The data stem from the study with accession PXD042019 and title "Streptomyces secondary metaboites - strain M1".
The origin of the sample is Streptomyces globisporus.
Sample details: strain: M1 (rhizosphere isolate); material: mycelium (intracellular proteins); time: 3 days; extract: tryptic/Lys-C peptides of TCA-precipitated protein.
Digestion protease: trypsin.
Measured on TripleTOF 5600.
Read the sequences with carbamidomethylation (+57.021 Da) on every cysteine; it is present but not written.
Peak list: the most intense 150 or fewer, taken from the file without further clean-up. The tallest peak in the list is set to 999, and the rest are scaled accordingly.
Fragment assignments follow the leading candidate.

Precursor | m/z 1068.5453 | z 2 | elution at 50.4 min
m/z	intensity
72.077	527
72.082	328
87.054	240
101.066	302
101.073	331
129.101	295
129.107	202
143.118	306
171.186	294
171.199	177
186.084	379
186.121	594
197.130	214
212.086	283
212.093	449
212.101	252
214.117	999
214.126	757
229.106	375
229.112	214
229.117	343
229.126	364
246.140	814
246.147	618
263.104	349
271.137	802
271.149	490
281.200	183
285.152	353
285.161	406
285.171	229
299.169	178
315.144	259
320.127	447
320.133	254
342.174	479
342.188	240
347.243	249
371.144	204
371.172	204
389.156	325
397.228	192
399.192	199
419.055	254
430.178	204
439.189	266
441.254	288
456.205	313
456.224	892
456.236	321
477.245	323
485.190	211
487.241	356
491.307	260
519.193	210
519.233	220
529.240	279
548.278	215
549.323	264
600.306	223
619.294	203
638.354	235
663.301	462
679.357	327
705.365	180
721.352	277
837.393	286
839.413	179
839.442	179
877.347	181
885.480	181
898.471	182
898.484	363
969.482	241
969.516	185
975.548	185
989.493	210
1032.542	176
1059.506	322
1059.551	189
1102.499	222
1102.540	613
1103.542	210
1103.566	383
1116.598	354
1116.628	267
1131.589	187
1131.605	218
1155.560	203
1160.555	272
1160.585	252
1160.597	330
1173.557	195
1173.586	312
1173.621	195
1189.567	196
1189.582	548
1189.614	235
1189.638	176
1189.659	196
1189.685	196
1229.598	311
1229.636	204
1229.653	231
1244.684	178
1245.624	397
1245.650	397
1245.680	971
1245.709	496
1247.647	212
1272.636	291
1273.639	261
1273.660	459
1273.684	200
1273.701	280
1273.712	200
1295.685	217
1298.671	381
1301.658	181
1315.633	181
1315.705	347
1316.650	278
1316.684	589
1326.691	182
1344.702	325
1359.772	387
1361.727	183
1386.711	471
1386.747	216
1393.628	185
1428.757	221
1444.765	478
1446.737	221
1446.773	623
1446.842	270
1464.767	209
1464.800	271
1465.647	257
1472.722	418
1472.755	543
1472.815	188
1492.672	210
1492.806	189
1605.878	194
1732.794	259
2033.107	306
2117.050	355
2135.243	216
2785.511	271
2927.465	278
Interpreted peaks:
imm(V) 72.082
a1 87.054
a2 186.121
b2 214.117
y2-17 229.117
y2 246.147
b3 271.137
DFG internal 320.127
b4 399.192
b5-17 439.189
b5 456.224
b6 619.294
precursor-18^2 1059.551
b11 1103.566
b12 1160.585
y11 1189.614
b13 1273.660
b14-18 1326.691
b14 1344.702
y14-18 1428.757
a15 1444.765
y14 1446.773
b15 1472.755
Putative peptide: [+43.0058]-AVGQGYASGLRGIAQDFGVNL [0.85]; or something unlisted [0.15]
Elemental formula: C93H146N28O30 | Calculated mass: 2135.0760 Da | Precursor error: +0.0 ppm | Measured neutral mass: 2135.076 Da